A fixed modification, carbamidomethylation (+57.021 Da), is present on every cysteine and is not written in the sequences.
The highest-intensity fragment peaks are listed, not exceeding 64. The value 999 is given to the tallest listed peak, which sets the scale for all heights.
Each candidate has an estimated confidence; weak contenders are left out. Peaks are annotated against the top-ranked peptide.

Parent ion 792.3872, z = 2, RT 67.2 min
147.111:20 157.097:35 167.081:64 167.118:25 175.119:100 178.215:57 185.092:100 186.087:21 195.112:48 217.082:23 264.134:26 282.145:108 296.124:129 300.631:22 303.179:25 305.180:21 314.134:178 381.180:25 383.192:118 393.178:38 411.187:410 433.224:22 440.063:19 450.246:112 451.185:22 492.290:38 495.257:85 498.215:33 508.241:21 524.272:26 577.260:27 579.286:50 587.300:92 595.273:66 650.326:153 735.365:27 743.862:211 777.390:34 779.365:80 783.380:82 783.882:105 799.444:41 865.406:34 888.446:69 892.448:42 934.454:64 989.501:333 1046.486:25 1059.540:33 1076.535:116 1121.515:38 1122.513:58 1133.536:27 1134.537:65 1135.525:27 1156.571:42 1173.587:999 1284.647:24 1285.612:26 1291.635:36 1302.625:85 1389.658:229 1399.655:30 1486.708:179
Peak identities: 175.12 [y1]; 303.18 [y2]; 450.25 [y3]; 579.29 [y4]; 650.33 [y5]; 779.37 [y6]; 892.45 [y7]; 989.50 [y8]; 495.26 [y8^2]; 1076.54 [y9]; 1173.59 [y10]; 587.30 [y10^2]; 1302.63 [y11]; 1389.66 [y12]; 1486.71 [y13]; 743.86 [y13^2]; 195.11 [b2]; 282.15 [b3]; 411.19 [b4]; 508.24 [b5]; 595.27 [b6]; 934.45 [b9]; 1134.54 [b11]; 433.22 [y3-NH3]; 1156.57 [y10-NH3]; 1285.61 [y11-NH3]; 264.13 [b3-H2O]; 393.18 [b4-H2O]; 577.26 [b6-H2O]; 167.12 [a2]; 383.19 [a4]; 783.38 [prec-H2O^2]; 783.88 [prec-NH3^2]; 157.10 [int PS-CO]; 167.08 [int PS-H2O]; 185.09 [int PS]; 217.08 [int SE]; 296.12 [int PSE-H2O]; 314.13 [int PSE]; 498.22 [int PSEPS]; 524.27 [int PSPLE]
Suggested sequence: PPSEPSPLEAEFQR (0.99)
Modifications: none | Theoretical neutral mass: 1582.7627 Da | Bonds covered: 13 of 13 | Protein match: Receptor-type tyrosine-protein phosphatase C (PTPRC, P08575) | Species: Homo sapiens | Peptide ends: one end was not made by the enzyme

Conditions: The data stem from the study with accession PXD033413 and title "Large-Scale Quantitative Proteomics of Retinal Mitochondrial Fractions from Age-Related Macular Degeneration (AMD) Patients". The sample derives from Homo sapiens. The sample: material: retinal pigment epithelium, organelle-enriched fraction; clinical group: early AMD (Minnesota Grading System stage 2). The proteins had been digested by trypsin. Spectra were acquired on Orbitrap Fusion Lumos.